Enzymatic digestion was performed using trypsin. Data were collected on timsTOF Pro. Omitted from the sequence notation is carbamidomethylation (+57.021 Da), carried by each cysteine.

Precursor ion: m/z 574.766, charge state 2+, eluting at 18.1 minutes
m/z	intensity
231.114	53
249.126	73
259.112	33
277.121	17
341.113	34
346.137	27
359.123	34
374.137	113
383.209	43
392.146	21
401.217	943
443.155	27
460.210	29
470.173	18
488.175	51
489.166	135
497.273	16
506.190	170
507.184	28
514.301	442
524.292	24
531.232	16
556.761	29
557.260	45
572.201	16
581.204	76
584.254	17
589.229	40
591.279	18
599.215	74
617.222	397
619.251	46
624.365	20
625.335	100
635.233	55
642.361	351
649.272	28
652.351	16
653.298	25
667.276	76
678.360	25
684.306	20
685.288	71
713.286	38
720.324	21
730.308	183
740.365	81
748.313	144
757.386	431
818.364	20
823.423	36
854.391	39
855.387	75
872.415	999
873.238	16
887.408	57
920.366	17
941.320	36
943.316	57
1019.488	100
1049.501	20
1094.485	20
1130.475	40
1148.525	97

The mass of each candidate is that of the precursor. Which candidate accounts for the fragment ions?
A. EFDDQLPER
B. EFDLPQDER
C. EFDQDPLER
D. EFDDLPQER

It's A: EFDDQLPER.

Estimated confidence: confident
Ions assigned: 401.217 [y(3)], 514.301 [y(4)], 642.361 [y(5)], 757.386 [y(6)], 872.415 [y(7)], 1019.488 [y(8)], 277.121 [b(2)], 392.146 [b(3)], 635.233 [b(5)], 748.313 [b(6)], 383.209 [y(3)-H2O], 497.273 [y(4)-NH3], 625.335 [y(5)-NH3], 740.365 [y(6)-NH3], 855.387 [y(7)-NH3], 259.112 [b(2)-H2O], 374.137 [b(3)-H2O], 489.166 [b(4)-H2O], 617.222 [b(5)-H2O], 730.308 [b(6)-H2O], 249.126 [a(2)], 720.324 [a(6)], 1148.525 [prec], 359.123 [int. DDQ], 506.190 [int. FDDQ]